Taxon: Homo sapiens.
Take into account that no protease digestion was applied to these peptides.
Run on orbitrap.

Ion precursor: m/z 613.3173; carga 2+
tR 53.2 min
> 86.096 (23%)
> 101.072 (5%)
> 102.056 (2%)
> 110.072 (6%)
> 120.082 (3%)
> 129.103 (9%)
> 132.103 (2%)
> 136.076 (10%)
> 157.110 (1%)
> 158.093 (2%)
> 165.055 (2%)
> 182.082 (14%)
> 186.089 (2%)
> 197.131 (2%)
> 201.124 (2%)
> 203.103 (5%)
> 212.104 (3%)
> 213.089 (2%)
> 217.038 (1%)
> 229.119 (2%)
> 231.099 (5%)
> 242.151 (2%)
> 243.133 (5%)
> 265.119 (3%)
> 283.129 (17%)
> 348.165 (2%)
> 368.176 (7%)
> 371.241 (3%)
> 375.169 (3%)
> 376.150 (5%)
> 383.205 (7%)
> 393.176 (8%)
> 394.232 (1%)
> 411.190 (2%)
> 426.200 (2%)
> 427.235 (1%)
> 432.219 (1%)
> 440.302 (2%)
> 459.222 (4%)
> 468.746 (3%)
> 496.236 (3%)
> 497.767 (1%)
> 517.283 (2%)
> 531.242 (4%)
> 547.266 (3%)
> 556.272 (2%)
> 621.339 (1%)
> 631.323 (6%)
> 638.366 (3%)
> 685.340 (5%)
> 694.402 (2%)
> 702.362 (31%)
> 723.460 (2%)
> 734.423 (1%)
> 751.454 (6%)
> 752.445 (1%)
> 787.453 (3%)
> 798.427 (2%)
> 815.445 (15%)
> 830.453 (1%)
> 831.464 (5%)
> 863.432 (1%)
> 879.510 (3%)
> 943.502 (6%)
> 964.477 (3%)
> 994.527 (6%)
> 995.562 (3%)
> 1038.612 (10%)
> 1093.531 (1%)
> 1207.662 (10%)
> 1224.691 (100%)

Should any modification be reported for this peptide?
Yes. On the peptide: oxidation on M2.

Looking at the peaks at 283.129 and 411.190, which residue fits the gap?
The interval measures 128.061 and matches glutamine (Q), residue mass 128.059.

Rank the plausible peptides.
KM(ox)AGLNAIQTY
Probability: 0.99
Next best: none

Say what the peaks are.
86.096 [Imm-L/I], 101.072 [Imm-Q], 136.076 [Imm-Y], 182.082 [y1], 242.151 [int. AGL], 265.119 [y2-H2O], 283.129 [y2], 393.176 [y3-H2O], 411.190 [y3], 517.283 [b5], 631.323 [b6], 638.366 [b7-CH4SO], 685.340 [b7-NH3], 702.362 [b7], 787.453 [a8], 798.427 [b8-NH3], 815.445 [b8], 879.510 [b9-CH4SO], 943.502 [b9]

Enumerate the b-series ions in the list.
b5, b6, b7, b8 and b9.

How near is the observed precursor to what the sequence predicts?
The error is +2.3 ppm relative to the theoretical m/z of 613.3159.

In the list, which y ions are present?
y1, y2 and y3.